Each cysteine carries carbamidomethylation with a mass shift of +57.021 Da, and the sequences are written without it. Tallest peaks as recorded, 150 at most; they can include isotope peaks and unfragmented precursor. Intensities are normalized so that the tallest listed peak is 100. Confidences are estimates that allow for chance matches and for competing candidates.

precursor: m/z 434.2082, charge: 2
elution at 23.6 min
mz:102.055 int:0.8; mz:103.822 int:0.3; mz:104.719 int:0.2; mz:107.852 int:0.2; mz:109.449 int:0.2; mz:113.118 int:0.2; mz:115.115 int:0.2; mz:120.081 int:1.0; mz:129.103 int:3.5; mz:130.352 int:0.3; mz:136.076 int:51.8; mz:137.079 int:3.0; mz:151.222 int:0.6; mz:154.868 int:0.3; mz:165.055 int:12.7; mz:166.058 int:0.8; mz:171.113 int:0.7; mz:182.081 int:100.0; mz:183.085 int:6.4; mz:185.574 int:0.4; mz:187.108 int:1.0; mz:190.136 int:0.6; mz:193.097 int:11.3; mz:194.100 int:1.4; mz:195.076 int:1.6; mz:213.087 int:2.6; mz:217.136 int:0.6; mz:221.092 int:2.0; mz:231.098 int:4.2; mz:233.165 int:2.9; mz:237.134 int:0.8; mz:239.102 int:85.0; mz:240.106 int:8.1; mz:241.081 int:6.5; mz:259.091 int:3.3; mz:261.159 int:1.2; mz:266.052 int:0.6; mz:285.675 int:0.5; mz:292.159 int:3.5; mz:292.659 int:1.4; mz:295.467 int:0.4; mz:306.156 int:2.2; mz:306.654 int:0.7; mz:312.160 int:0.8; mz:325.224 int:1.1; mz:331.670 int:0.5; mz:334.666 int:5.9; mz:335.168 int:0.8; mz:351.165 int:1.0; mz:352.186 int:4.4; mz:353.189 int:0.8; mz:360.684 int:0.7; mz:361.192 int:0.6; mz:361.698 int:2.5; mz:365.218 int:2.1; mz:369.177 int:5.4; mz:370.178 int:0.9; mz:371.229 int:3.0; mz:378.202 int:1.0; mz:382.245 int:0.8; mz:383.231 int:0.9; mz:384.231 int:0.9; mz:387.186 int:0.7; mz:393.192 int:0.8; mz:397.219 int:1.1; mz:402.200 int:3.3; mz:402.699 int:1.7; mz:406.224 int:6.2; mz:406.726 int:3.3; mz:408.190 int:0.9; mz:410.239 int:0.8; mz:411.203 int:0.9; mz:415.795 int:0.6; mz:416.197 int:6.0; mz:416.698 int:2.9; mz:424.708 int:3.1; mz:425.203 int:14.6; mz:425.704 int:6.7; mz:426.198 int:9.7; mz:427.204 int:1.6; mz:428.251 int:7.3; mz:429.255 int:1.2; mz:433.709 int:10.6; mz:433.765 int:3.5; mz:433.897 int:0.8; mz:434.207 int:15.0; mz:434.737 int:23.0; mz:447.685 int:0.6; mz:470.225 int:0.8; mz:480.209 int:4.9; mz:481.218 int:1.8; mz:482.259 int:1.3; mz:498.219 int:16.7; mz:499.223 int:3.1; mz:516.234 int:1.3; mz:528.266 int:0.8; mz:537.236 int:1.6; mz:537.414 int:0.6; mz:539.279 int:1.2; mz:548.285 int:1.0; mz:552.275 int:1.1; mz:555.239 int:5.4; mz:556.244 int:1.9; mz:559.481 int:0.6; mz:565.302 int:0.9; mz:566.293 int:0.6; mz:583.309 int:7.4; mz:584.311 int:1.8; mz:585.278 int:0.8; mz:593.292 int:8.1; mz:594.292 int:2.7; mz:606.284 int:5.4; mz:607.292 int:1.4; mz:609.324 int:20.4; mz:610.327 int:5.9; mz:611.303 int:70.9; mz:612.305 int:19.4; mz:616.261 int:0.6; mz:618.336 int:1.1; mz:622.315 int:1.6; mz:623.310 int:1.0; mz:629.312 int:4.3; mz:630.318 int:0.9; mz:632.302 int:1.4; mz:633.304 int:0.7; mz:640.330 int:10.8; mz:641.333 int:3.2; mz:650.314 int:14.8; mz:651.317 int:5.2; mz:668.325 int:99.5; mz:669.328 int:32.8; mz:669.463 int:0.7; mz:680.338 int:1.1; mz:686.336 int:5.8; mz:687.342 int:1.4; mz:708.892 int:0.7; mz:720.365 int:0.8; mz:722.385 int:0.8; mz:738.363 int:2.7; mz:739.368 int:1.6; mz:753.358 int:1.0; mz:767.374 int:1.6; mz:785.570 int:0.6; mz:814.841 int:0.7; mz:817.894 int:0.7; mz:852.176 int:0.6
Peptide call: EEKELGY
Certainty: 99%
Other possibilities: n/a
Error: -0.4 ppm; Matched intensity: 72%; Bond coverage: 6 of 6; Residues the ladder does not order: none
Peak annotations: 102.055: a1 | 136.076: imm(Y) | 137.079: imm(Y) isotope | 171.113: internal-LG | 182.081: y1 | 183.085: y1 isotope | 221.092: y2-H2O | 231.098: a2 | 239.102: y2 | 240.106: y2 isotope | 241.081: b2-H2O | 259.091: b2 | 306.156: b5-H2O^2+ | 306.654: b5-H2O^2+ isotope | 334.666: b6-H2O^2+ | 335.168: b6-H2O^2+ isotope | 352.186: y3 | 353.189: y3 isotope | 360.684: y6-H2O^2+ | 369.177: b3-H2O | 370.178: b3-H2O isotope | 371.229: internal-KEL | 387.186: b3 | 425.203: p-H2O^2+ | 425.704: p-H2O^2+ isotope | 428.251: internal-KELG | 429.255: internal-KELG isotope | 434.207: p^2+ | 498.219: b4-H2O | 499.223: b4-H2O isotope | 516.234: b4 | 609.324: y5 | 610.327: y5 isotope | 611.303: b5-H2O | 612.305: b5-H2O isotope | 629.312: b5 | 630.318: b5 isotope | 668.325: b6-H2O | 669.328: b6-H2O isotope | 686.336: b6 | 687.342: b6 isotope | 720.365: y6-H2O | 738.363: y6 | 739.368: y6 isotope

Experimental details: The sample: run type: standard. MS/MS fragmentation: HCD. The sample consists of synthetic peptides.